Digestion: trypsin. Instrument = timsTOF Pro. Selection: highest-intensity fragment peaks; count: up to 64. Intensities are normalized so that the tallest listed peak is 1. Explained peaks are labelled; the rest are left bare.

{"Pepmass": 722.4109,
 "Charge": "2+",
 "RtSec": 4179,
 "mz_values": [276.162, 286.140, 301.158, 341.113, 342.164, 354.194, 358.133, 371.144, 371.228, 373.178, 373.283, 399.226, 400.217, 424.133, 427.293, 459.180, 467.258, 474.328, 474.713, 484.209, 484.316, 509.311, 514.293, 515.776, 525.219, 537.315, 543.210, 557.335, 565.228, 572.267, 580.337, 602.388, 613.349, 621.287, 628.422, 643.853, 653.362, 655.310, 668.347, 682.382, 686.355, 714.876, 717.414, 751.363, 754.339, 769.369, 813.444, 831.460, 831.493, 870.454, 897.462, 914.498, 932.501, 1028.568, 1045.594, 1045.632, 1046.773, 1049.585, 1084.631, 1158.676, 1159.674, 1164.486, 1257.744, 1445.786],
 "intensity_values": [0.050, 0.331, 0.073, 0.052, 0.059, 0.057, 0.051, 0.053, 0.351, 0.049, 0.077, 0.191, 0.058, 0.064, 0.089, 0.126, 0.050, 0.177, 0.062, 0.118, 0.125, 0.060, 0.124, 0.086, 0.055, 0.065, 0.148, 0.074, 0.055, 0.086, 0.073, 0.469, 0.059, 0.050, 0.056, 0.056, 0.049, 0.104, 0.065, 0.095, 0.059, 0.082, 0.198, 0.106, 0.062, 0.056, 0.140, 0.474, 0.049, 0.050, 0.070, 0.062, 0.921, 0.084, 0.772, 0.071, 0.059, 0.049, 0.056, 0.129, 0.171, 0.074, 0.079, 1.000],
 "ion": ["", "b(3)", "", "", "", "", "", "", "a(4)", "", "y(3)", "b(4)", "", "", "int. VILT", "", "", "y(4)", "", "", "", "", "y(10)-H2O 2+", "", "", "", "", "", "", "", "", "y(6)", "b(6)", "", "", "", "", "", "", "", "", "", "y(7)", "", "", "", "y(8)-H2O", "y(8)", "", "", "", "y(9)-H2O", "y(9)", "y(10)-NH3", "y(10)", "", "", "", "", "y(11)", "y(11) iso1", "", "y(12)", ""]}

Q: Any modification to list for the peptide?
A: None.

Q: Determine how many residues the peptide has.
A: Peptide length = 14 residues.

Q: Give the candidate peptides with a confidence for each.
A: GEVILTNDGATILK
Match probability: 99%

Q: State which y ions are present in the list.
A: y3, y4, y6, y7, y8, y9, y10, y11 and y12.

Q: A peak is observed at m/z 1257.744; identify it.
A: The peak at m/z 1257.744 comes from y(12), that is, the last 12 residues (VILTNDGATILK), charge 1+.

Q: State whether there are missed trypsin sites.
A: It has none.